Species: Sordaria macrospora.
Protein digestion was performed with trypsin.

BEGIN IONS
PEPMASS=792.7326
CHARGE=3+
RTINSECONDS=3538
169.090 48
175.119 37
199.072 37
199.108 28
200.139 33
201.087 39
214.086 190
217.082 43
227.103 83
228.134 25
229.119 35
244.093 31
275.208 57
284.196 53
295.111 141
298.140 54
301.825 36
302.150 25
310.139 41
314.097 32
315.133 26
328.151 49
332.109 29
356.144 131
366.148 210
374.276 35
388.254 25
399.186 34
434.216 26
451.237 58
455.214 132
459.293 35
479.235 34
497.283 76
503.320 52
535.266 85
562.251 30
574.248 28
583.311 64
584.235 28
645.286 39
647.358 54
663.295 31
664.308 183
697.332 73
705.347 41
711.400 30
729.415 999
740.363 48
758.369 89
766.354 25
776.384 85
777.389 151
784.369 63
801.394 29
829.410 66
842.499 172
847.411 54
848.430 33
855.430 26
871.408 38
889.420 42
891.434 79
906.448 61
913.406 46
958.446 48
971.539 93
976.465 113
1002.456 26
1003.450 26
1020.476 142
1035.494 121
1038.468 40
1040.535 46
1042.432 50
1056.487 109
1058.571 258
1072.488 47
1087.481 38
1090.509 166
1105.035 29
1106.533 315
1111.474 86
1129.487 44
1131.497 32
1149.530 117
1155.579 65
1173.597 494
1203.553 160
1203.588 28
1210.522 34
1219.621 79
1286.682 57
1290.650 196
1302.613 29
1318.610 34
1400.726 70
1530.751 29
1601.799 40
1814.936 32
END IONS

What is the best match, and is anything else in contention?
APETYTLAENIDSEIPEEVKK, very strong, 98%

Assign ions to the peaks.
275.208  y2 +KK
374.276  y3 +V
503.320  y4 +E
729.415  y6 +PE
842.499  y7 +I
971.539  y8 +E
1058.571  y9 +S
1173.597  y10 +D
1286.682  y11 +I
1400.726  y12 +N
1814.936  y16
298.140  b3 +APE
399.186  b4 +T
562.251  b5 +Y
663.295  b6 +T
776.384  b7 +L
847.411  b8 +A
976.465  b9 +E
1090.509  b10 +N
1203.588  b11 +I
1318.610  b12 +D
711.400  y6-H2O
1155.579  y10-H2O
645.286  b6-H2O
758.369  b7-H2O
829.410  b8-H2O
958.446  b9-H2O
1072.488  b10-H2O
1106.533  b20-H2O^2
199.072  int(SE-H2O)
199.108  int(PE-CO)
200.139  int(NI-CO)
201.087  int(AE)
217.082  int(SE)
227.103  int(PE)
228.134  int(NI)
229.119  int(ID)
244.093  int(EN)
310.139  int(PET-H2O)
314.097  int(DSE-H2O)
328.151  int(PET)
332.109  int(DSE)
356.144  int(PEE)
455.214  int(PEEV)
583.311  int(PEEVK)
705.347  int(PETYTL)
Probably co-isolated: FM[+15.9949]AIAEQMGMALQK, charge 2, m/z 792.88; its peaks: b2 295.111, b3 366.148, y3 388.254, y4 459.293, b4 479.235, y6 647.358, y8 906.448, y9 1035.494, y11 1219.621, y12 1290.650